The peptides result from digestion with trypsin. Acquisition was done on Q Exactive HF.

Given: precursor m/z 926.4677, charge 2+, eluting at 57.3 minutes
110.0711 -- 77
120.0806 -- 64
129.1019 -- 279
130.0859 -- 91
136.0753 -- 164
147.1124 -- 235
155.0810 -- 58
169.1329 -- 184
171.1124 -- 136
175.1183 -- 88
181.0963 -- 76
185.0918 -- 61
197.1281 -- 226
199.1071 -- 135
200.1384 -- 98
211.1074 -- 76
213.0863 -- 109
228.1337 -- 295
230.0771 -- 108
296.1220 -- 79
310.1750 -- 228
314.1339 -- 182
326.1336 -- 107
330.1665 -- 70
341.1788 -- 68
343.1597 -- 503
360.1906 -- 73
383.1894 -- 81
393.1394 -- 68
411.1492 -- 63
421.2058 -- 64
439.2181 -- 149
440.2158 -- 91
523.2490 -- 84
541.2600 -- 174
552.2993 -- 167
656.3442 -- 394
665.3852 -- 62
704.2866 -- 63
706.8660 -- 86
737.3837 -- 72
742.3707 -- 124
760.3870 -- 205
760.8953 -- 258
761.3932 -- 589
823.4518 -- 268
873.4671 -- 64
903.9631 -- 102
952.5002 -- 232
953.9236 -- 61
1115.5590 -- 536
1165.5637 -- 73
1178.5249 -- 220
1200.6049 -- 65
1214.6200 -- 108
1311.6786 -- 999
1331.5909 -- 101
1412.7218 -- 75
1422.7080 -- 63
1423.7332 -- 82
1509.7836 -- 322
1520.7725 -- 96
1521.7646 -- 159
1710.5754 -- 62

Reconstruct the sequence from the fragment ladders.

The neutral mass calculated from the precursor m/z 926.4677 and charge 2+ is 1850.921 Da.

y series (read from the C-terminus; start 19.018, water plus a proton):
y1 147.1124: +128.0946 = K
y2 310.1750: +163.0626 = Y
y3 439.2181: +129.0431 = E
y4 552.2993: +113.0812 = L/I
y5 665.3852: +113.0859 = L/I
y7 823.4518: +158.0666 = a gap, perhaps A + S, or G + T
y8 952.5002: +129.0484 = E
y9 1115.5590: +163.0588 = Y
y10 1214.6200: +99.0610 = V
y11 1311.6786: +97.0586 = P
y12 1412.7218: +101.0432 = T
y13 1509.7836: +97.0618 = P
Last y ion to whole peptide (MH+): 342.14 = residues left unassigned

We read the b series from the N-terminus, starting from a proton (1.007):
b2 228.1337: +227.1264 = a gap, perhaps A + R, or L/I + N, or Q + V
b3 343.1597: +115.0260 = D
b4 440.2158: +97.0561 = P
b5 541.2600: +101.0442 = T
b7 737.3837: +196.1237 = a gap, perhaps P + V

Partial sequence: <227.1264>DPTPVYE<158.0666>LLEYK. Any L could be I.

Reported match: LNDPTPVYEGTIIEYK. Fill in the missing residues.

LN weighs 227.127, for the gap of 227.1264.
GT weighs 158.069, for the gap of 158.0666.
Peptide mass: 1850.930 Da (calculated).

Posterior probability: 90%
Fragment assignments: y1-H2O+ (129.1019) | y1-NH3+ (130.0859) | immonium Y (136.0753) | y1+ (147.1124) | internal PV-CO (169.1329) | internal PT-CO (171.1124) | internal PT-H2O (181.0963) | internal DP-CO (185.0918) | internal PV (197.1281) | internal PT (199.1071) | a2+ (200.1384) | b2-NH3+ (211.1074) | internal DP (213.0863) | b2+ (228.1337) | internal ND (230.0771) | internal DPT-H2O (296.1220) | y2+ (310.1750) | internal DPT (314.1339) | b3-NH3+ (326.1336) | b3+ (343.1597) | internal PVY (360.1906) | y3-H2O+ (421.2058) | y3+ (439.2181) | b4+ (440.2158) | b5-H2O+ (523.2490) | b5+ (541.2600) | y4+ (552.2993) | y11++ (656.3442) | y5+ (665.3852) | y12++ (706.8660) | b7+ (737.3837) | y7+ (823.4518) | y8+ (952.5002) | y9+ (1115.5590) | y10+ (1214.6200) | y11+ (1311.6786) | y12+ (1412.7218) | y13+ (1509.7836)